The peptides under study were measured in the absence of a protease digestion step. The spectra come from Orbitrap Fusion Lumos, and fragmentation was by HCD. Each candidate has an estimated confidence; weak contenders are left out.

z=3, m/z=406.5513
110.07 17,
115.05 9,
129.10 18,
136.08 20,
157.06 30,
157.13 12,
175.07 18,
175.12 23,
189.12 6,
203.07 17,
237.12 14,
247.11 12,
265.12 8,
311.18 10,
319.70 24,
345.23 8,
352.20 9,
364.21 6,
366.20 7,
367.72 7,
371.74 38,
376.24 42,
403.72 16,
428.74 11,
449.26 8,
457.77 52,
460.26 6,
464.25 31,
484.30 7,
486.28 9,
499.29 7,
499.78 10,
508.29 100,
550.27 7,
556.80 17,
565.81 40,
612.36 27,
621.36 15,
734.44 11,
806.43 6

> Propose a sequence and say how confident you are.
SDTYLHRVAR (prob. 99%)

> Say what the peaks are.
immonium H (110.07) | immonium Y (136.08) | a2 (175.07) | y1 (175.12) | b2 (203.07) | int(TY-CO) (237.12) | int(TY-H2O) (247.11) | int(TY) (265.12) | y5-NH3²⁺ (311.18) | y5²⁺ (319.70) | y3 (345.23) | y6-NH3²⁺ (367.72) | y6²⁺ (376.24) | y7-NH3²⁺ (449.26) | y7²⁺ (457.77) | y4-NH3 (484.30) | y8-H2O²⁺ (499.29) | y8-NH3²⁺ (499.78) | y8²⁺ (508.29) | y9-H2O²⁺ (556.80) | y9²⁺ (565.81) | y5-NH3 (621.36) | y6-NH3 (734.44)

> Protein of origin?
ATP-dependent RNA helicase DDX39A (DDX39A, O00148), residues 367 to 376; the same sequence is also encoded elsewhere (other genes: 1).

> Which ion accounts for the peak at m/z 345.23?
m/z: 345.23 | Ion: y3 | Description: the last 3 residues (VAR), charge 1+

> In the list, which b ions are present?
b2.

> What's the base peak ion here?
That's y8²⁺ at m/z 508.29, in other words the last 8 residues (TYLHRVAR), charge 2+.